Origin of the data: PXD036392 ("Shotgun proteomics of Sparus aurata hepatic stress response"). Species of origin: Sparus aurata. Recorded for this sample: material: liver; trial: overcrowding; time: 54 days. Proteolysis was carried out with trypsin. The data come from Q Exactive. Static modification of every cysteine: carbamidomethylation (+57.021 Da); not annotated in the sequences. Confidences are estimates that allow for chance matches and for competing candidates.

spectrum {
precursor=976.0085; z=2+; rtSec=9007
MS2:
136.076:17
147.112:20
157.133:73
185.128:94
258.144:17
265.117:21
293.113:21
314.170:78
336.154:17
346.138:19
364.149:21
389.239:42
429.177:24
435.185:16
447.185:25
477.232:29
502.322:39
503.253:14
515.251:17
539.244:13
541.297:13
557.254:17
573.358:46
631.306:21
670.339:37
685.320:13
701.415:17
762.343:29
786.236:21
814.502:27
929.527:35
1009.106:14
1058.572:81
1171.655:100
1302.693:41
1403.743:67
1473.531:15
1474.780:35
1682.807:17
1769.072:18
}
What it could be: {"AIEYATMIEDLQALLEK": "99%"}
Calculated monoisotopic mass: 1950.0020 Da | Error: +0.2 ppm | From protein: Carboxypeptidase A1 (CPA1, A0A671V097) | Organism: Sparus aurata | Precursor neutral mass: 1950.002 Da | Residues the ladder does not order: A1-I2, L15-E16
Peak identities: [(147.112, "y1 +K"), (389.239, "y3 +LE"), (502.322, "y4 +L"), (573.358, "y5 +A"), (701.415, "y6 +Q"), (814.502, "y7 +L"), (929.527, "y8 +D"), (1058.572, "y9 +E"), (1171.655, "y10 +I"), (1302.693, "y11 +M"), (1403.743, "y12 +T"), (1474.780, "y13 +A"), (185.128, "b2 +AI"), (314.170, "b3 +E"), (477.232, "b4 +Y"), (258.144, "y2-H2O"), (631.306, "b6-H2O"), (762.343, "b7-H2O"), (157.133, "a2"), (265.117, "internal EY-CO"), (293.113, "internal EY"), (336.154, "internal YAT"), (346.138, "internal EYA-H2O"), (364.149, "internal EYA"), (136.076, "Imm-Y")]